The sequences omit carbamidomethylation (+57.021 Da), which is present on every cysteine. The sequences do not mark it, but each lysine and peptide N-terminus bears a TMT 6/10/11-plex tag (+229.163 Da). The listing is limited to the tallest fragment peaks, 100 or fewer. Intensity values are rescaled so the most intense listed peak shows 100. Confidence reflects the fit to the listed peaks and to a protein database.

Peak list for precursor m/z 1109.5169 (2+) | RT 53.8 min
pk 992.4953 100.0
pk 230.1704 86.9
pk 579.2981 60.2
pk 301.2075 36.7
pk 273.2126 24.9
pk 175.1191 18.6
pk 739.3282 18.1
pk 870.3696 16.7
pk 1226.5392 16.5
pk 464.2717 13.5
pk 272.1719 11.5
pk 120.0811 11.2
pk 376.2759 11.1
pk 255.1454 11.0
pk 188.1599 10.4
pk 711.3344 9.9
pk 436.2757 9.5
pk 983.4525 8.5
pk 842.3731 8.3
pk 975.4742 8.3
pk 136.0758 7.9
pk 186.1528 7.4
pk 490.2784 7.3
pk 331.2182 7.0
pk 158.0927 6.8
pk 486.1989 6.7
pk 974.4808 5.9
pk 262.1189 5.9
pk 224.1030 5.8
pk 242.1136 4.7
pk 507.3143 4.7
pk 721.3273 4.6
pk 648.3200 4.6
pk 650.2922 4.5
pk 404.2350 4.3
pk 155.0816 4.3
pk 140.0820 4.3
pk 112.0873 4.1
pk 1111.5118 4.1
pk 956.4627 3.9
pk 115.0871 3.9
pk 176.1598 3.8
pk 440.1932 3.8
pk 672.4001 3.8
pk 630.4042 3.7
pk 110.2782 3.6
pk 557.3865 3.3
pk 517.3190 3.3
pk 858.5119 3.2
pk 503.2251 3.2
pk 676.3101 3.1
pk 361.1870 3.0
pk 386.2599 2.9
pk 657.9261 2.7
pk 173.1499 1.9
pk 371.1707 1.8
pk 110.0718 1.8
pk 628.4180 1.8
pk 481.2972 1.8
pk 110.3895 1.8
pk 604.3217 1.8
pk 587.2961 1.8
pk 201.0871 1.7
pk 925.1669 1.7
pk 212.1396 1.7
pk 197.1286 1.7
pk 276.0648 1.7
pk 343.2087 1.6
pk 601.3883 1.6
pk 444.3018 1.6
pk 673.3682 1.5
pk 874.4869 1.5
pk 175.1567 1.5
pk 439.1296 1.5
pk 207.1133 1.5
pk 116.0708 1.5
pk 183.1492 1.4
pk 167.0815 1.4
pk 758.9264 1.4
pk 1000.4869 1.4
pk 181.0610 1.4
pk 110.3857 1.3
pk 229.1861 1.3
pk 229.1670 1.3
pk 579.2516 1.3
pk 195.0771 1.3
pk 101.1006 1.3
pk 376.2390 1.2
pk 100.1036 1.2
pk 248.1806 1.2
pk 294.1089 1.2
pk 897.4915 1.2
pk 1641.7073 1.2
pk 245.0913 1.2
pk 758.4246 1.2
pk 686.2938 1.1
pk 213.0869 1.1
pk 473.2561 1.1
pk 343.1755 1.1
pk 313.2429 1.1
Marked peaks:
- 175.1191: y1
- 272.1719: y2
- 343.2087: y3
- 490.2784: y4
- 604.3217: y5
- 992.4953: y9
- 301.2075: b1
- 464.2717: b2
- 579.2981: b3
- 739.3282: b4
- 870.3696: b5
- 983.4525: b6
- 1111.5118: b7
- 1226.5392: b8
- 158.0927: y1-17
- 255.1454: y2-17
- 473.2561: y4-17
- 587.2961: y5-17
- 974.4808: y9-18
- 975.4742: y9-17
- 273.2126: a1
- 436.2757: a2
- 711.3344: a4
- 842.3731: a5
- 155.0816: PG internal
- 213.0869: DP internal
- 224.1030: PGS-18 internal
- 242.1136: PGS internal
- 262.1189: FN internal
- 276.0648: DC internal
- 439.1296: YDC internal
- 503.2251: PGSFN internal
- 650.2922: PGSFNF internal
- 112.0873: immonium R-17
- 120.0811: immonium F
- 136.0758: immonium Y
- 230.1704: whole tag
Match: AYDCMLQDPGSFNFAPR [99%]
PTMs: only the fixed ones; Theoretical neutral mass: 2217.0186 Da; Precursor error: +0.3 ppm; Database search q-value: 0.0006; Source protein: Supervillin (Svil, Q8K4L3); Residues: 1942-1958; Protein's organism: Mus musculus; Observed mass: 2217.019 Da; Residues whose order the peaks leave open: P9-F12

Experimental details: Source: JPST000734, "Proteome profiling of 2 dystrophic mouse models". In terms of species, the sample is from Mus musculus. Recorded for this sample: strain: C57BL/6 background; material: tibialis anterior muscle; health: mixed: healthy and Duchenne muscular dystrophy models; time: 80 weeks of age; multiplexed genotypes: wild type, mdx, mdx52 (3 mice each); fraction: IEF fraction 18. Peptides were produced with trypsin as the protease. Tandem mass spectra were obtained on Q Exactive by means of HCD fragmentation.